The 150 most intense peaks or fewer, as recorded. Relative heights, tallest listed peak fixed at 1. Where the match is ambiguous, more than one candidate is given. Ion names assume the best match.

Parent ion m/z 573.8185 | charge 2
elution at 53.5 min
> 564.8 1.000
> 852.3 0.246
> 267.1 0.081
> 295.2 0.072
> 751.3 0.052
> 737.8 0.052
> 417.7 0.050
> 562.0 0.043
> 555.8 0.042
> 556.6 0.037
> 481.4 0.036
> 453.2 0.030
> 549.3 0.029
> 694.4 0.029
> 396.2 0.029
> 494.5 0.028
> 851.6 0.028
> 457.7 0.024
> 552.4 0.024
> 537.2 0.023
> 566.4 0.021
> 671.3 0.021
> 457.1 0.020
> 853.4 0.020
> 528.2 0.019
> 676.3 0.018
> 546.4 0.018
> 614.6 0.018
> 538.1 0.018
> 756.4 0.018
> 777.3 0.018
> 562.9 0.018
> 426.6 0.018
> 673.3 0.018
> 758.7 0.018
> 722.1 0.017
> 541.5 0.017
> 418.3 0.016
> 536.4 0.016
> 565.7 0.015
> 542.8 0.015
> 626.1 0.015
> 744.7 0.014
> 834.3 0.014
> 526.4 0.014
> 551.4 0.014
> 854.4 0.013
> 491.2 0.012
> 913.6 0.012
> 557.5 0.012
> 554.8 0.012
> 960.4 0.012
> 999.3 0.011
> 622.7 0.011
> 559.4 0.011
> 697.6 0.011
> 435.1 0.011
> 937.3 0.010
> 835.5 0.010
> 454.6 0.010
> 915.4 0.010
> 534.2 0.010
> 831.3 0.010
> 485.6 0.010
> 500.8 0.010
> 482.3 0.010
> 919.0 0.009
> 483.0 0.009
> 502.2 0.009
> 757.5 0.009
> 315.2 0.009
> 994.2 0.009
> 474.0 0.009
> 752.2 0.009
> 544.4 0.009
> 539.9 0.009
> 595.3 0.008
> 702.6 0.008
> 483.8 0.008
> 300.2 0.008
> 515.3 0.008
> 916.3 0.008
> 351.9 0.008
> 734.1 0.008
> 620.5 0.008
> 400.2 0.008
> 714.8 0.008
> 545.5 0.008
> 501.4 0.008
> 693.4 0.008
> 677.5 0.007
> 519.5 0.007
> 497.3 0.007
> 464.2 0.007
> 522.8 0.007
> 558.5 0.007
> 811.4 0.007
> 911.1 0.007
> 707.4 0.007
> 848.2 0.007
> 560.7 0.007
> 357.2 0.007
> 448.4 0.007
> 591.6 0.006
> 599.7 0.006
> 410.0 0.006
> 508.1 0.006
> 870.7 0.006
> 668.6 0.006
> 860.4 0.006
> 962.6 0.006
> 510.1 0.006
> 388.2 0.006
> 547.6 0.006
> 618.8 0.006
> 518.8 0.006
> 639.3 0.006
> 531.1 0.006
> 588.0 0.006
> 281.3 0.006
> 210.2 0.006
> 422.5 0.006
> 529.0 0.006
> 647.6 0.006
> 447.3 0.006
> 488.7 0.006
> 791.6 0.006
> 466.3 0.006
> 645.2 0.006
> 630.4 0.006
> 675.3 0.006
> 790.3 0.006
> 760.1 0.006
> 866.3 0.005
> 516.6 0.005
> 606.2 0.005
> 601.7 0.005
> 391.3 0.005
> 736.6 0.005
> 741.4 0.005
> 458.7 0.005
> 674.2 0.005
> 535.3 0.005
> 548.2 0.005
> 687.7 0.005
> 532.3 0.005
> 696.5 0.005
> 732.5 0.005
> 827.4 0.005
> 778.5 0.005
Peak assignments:
- y6, 566.4
- y8 +GQ, 751.3
- y9 +T, 852.3
- b2 +FF, 295.2
- b3 +T, 396.2
- y6-NH3, 549.3
- a2, 267.1
- precursor-H2O²⁺, 564.8
- y8 isotope, 752.2
- y9 isotope, 853.4
Proposed sequence: FFTGQITAAGK(+6) [99%]
PTMs: a heavy SILAC label on K11
Calculated mass: 1145.6176 Da
Bond coverage: 3 of 10
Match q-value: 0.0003
Protein match: NAD(P) transhydrogenase, mitochondrial (Nnt, Q61941)
Organism: Mus musculus
Measured neutral mass: 1145.622 Da

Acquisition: Organism of origin: Mus musculus. The sample: strain: TtT/GF; material: cultured cells; silac mix: vehicle (light) and SB431542 TGFβ receptor I inhibitor (heavy); fraction: fraction 22. Enzymatic digestion was performed using trypsin. Source instrument: LTQ Orbitrap. Fragments were measured at unit resolution, so match them within 0.5 m/z.